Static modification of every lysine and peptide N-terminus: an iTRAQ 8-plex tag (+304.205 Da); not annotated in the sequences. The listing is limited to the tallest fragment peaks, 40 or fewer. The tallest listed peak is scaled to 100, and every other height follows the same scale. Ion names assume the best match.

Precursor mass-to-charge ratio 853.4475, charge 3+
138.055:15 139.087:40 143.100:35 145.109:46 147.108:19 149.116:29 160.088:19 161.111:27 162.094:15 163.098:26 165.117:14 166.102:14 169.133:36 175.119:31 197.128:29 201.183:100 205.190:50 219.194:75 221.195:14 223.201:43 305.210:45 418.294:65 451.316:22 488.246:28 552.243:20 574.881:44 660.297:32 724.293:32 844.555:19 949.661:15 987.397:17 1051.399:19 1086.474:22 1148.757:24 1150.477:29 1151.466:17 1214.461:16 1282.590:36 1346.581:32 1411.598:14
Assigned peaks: 175.12 is y1 | 305.21 is whole tag | 418.29 is b1 | 488.25 is y4-CH4SO | 552.24 is y4 | 574.88 is b5++ | 724.29 is y6 | 949.66 is b3 | 1051.40 is y9-CH4SO | 1148.76 is b5 | 1214.46 is y10 | 1346.58 is y12-CH4SO
Top candidate: IKVAQPVVEM(ox)DGDEM(ox)TR [90%]
PTMs: oxidation on M10 and oxidation on M15
Formula: C94[13C]14H184N28[15N]2O36S2
Calculated mass: 2557.3341 Da
Precursor mass error: -5.3 ppm
Share of listed intensity explained: 30%
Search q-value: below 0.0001
Taxon: Acanthochromis polyacanthus

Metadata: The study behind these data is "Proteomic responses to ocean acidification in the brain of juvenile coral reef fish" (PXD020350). The biological source of the sample is Acanthochromis polyacanthus. Protein digestion was performed with trypsin. Data were collected on Q Exactive HF.